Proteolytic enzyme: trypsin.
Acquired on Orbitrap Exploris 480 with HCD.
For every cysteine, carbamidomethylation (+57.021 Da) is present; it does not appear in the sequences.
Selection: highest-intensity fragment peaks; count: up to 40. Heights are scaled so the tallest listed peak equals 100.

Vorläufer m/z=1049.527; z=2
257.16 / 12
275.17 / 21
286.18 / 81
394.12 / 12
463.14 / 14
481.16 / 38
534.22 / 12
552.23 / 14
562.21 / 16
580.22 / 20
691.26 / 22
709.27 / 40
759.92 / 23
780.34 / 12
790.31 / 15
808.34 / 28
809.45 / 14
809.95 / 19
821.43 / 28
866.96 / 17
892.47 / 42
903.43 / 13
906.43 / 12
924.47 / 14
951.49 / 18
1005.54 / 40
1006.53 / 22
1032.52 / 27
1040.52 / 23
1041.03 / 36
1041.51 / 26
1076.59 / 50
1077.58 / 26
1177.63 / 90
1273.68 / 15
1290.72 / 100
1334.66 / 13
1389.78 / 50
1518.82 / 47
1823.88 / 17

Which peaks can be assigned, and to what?
mz,ion
275.17,y_2+ +QK
821.43,y_6+
892.47,y_7+ +A
1005.54,y_8+ +L
1076.59,y_9+ +A
1177.63,y_10+ +T
1290.72,y_11+ +L
1389.78,y_12+ +V
1518.82,y_13+ +E
759.92,y_13++
809.45,y_14++ +V
866.96,y_15++ +D
924.47,y_16++ +D
481.16,b_4+
580.22,b_5+ +V
709.27,b_6+ +E
808.34,b_7+ +V
1823.88,b_16+
257.16,y_2-H2O+
1273.68,y_11-NH3+
463.14,b_4-H2O+
562.21,b_5-H2O+
691.26,b_6-H2O+
790.31,b_7-H2O+
903.43,b_16-H2O++
552.23,a_5+
780.34,a_7+
1040.52,precursor-H2O++
1041.03,precursor-NH3++
286.18,int(LTA)
394.12,int(YDD)
809.95,y_14++ isotope

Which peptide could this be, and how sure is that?
1. SYDDVEVLTALANRFEQK [99%]

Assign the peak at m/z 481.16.
mz=481.16; ion=b_4+; description=the first 4 residues (SYDD), charge 1+